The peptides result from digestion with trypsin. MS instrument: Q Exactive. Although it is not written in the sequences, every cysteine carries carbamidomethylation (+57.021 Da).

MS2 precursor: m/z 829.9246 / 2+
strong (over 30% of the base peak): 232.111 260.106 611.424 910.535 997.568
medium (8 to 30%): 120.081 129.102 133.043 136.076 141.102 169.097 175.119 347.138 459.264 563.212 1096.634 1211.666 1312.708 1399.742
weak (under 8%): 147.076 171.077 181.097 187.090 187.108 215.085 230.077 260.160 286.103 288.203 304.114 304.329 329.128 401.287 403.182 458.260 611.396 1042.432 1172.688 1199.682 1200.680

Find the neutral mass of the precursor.
Neutral mass = 2 × (m/z − 1.00728) = 1657.835 Da.

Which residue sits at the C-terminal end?
R, that is, arginine.

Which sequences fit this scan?
1) CVSTDVSPSDPLILR [99%]

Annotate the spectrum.
133.043 -> a(1); 169.097 -> int(VS-H2O); 175.119 -> y(1); 187.108 -> int(VS); 232.111 -> a(2); 260.106 -> b(2); 286.103 -> int(STD-H2O); 288.203 -> y(2); 304.114 -> int(STD); 329.128 -> b(3)-H2O; 347.138 -> b(3); 401.287 -> y(3); 403.182 -> int(VSTD); 563.212 -> b(5); 611.424 -> y(5); 910.535 -> y(8); 997.568 -> y(9); 1096.634 -> y(10); 1211.666 -> y(11); 1312.708 -> y(12); 1399.742 -> y(13)

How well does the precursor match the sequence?
+0.1 ppm, based on a calculated m/z of 829.9245.